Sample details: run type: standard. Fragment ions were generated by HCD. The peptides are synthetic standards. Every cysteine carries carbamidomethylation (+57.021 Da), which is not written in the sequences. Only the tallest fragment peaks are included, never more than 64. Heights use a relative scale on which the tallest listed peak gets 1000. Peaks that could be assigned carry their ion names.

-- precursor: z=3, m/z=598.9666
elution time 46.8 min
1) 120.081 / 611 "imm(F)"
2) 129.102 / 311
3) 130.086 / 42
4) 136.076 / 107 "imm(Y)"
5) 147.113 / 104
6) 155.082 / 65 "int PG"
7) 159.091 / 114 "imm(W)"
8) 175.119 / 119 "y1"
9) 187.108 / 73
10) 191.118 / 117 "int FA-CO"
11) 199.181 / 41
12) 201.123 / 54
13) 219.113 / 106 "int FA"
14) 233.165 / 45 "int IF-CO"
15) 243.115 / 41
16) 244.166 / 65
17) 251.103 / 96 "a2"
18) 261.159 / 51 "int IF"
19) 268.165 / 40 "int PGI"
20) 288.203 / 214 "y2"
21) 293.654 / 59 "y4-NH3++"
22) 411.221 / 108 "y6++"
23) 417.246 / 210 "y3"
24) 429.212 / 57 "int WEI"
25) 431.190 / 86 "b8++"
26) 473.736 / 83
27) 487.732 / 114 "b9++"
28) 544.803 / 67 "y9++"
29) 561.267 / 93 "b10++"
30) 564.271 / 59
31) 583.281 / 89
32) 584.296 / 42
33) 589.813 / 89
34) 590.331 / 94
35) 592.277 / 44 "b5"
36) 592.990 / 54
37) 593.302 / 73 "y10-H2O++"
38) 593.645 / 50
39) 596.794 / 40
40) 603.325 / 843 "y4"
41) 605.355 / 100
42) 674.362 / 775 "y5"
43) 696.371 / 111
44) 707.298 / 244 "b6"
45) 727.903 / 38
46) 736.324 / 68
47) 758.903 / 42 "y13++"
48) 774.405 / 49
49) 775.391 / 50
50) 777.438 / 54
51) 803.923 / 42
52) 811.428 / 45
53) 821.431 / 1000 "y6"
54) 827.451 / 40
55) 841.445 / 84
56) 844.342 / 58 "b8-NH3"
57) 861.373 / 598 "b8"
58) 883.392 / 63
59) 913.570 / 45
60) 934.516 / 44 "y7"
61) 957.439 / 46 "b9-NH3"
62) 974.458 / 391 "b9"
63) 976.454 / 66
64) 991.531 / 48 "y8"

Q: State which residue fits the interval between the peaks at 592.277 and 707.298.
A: Taking the difference yields 115.021, in agreement with aspartate (D), residue mass 115.027.

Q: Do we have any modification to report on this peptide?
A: No, nothing to report.

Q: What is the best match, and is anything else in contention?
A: DYKQGDPGIFAWEIR
Estimated probability: 99%

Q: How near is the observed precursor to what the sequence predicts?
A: Using the theoretical m/z of 598.9652, one obtains an error of +2.4 ppm.

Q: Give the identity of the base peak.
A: That peak, m/z 821.431, is y6: the last 6 residues (FAWEIR), charge 1+.

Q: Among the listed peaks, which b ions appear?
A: b5, b6, b8, b9 and b10.